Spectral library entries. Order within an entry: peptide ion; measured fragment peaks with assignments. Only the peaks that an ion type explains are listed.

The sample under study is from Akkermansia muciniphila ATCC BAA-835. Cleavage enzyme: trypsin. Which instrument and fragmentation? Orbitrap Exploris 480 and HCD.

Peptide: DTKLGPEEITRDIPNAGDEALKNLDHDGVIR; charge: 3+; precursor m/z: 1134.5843
175.119 14 y1
327.167 8 b3-H2O
345.176 9 b3
440.252 16 b4-H2O
444.293 55 y4
458.261 25 b4
515.285 11 b5
583.820 7 y10(2+)
640.363 7 y11(2+)
675.879 8 y12(2+)
678.347 5 b12(2+)
696.379 53 y6
740.402 23 y13(2+)
811.408 10 y7
826.437 4 y15(2+)
861.947 7 y16(2+)
924.487 10 y8
958.984 5 y18-NH3(2+)
961.974 11 b18(2+)
967.492 30 y18(2+)
1021.508 6 y9-NH3
1024.031 21 y19(2+)
1026.504 7 b19(2+)
1038.532 25 y9
1062.022 9 b20(2+)
1096.244 36 y30(3+)
1118.567 14 b21(2+)
1128.579 33 precursor-H2O(3+)
1128.911 100 precursor-NH3(3+)
1166.620 15 y10
1182.602 17 b22(2+)
1230.635 4 b23-H2O(2+)
1239.641 7 b23(2+)
1240.641 7 b11
1279.714 6 y11
1331.178 5 y24(2+)
1345.182 4 b25-NH3(2+)
1350.750 4 y12
1353.691 29 b25(2+)
1444.244 14 y26(2+)
1464.238 8 y27-NH3(2+)
1468.767 11 b13
1472.745 30 y27(2+)
1479.739 25 b27(2+)
1529.291 11 y28(2+)
1584.818 11 y29-NH3(2+)
1614.326 4 b30(2+)
Estimated confidence: 0.99

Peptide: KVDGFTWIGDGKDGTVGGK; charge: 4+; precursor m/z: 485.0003
120.081 11 Imm-F
129.102 38 y1-H2O
130.086 5 y1-NH3
145.061 2 DG-CO internal
147.112 8 y1
159.092 58 Imm-W
171.113 2 IG internal
173.056 3 DG internal
186.123 11 y2-H2O
201.124 3 TV internal
204.134 7 y2
260.141 3 TW-CO internal
261.155 19 y3
286.140 2 IGD internal
288.134 6 TW internal
301.151 2 DGK internal
320.124 2 DGF internal
343.200 2 b3
358.170 2 GDGK internal
360.224 7 y4
381.209 3 y8(2+)
400.221 4 b4
401.217 3 TWI internal
408.706 4 b7-H2O(2+)
409.722 35 y9(2+)
421.171 4 DGFT internal
461.268 2 y5
467.235 17 y10(2+)
486.741 14 y11-H2O(2+)
495.746 100 y11(2+)
518.293 13 y6
529.277 3 b5-H2O
543.282 3 y12-H2O(2+)
547.288 16 b5
552.288 39 y12(2+)
615.312 3 y7-H2O
630.322 14 b6-H2O
633.320 39 y7
636.818 2 y13-NH3(2+)
645.326 7 y13(2+)
648.335 25 b6
730.339 4 b14-NH3(2+)
761.411 3 y8
816.401 8 b7-H2O
818.435 12 y9
834.414 27 b7
933.468 2 y10
990.482 12 y11
Estimated confidence: 0.99

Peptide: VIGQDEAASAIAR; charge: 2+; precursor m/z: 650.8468
101.072 3 Imm-Q
175.119 5 y1
185.165 59 a2
186.087 6 GQ internal
213.160 21 b2
244.094 1 QD internal
245.078 2 DE internal
246.154 4 y2
270.183 4 b3
299.172 3 IGQ internal
301.114 5 GQD internal
359.239 4 y3
398.241 2 b4
414.199 2 IGQD internal
430.158 2 GQDE internal
430.277 5 y4
507.253 6 y10-H2O(2+)
513.272 1 b5
516.261 2 y10(2+)
517.309 16 y5
536.259 3 y11-NH3(2+)
588.346 21 y6
592.309 1 y12-H2O(2+)
592.800 2 y12-NH3(2+)
601.309 6 y12(2+)
641.366 4 y7-H2O
659.383 27 y7
770.414 2 y8-H2O
788.427 21 y8
903.452 49 y9
1014.486 1 y10-NH3
1031.508 8 y10
1070.515 2 y11-H2O
1071.501 8 y11-NH3
1088.533 100 y11
1201.631 2 y12
Estimated confidence: 0.99

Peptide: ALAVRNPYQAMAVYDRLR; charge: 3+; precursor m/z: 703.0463
101.071 11 Imm-Q
104.053 31 Imm-M
136.076 10 Imm-Y
157.133 34 a2
175.119 36 y1
185.128 24 b2
222.656 100 y3(2+)
256.165 15 b3
446.754 7 y7(2+)
507.280 20 b9(2+)
511.335 7 b5
512.268 8 y8(2+)
542.799 34 b10(2+)
625.379 22 b6
643.836 6 b12(2+)
697.040 12 precursor-H2O(3+)
697.373 27 precursor-NH3(3+)
705.366 24 y5-NH3
722.396 14 y5
741.881 25 y12(2+)
790.381 7 y13-NH3(2+)
798.902 28 y13(2+)
804.434 17 y6-NH3
868.442 24 y14-NH3(2+)
874.483 6 y7-H2O
875.475 20 y7-NH3
885.497 19 b8
892.502 13 y7
910.469 20 b16(2+)
917.976 18 y15-NH3(2+)
953.495 57 y16-NH3(2+)
962.015 11 y16(2+)
967.013 16 b17(2+)
1006.518 12 y8-NH3
1013.555 11 b9
1023.544 10 y8
1077.557 13 y9-NH3
1084.591 19 b10
1094.579 7 y9
1205.621 6 y10-NH3
1286.676 8 b12
1663.834 23 b15
Estimated confidence: 0.99

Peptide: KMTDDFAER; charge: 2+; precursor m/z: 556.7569
101.107 4 a1
104.053 5 Imm-M
112.087 1 Imm-R-NH3
158.093 1 y1-NH3
175.119 12 y1
233.095 1 MT internal
242.132 2 b2-H2O
243.116 5 b2-NH3
260.142 8 b2
287.135 2 y2-NH3
304.162 2 y2
332.107 1 TDD internal
344.164 1 b3-NH3
361.191 2 b3
375.199 3 y3
476.219 3 b4
483.702 1 y8-H2O(2+)
522.267 25 y4
547.749 10 precursor-H2O(2+)
548.243 20 precursor-NH3(2+)
591.247 3 b5
637.294 23 y5
752.321 19 y6
809.345 4 b7
835.357 5 y7-H2O
853.369 100 y7
938.389 2 b8
966.404 6 y8-H2O
967.392 3 y8-NH3
984.409 82 y8
Estimated confidence: 0.99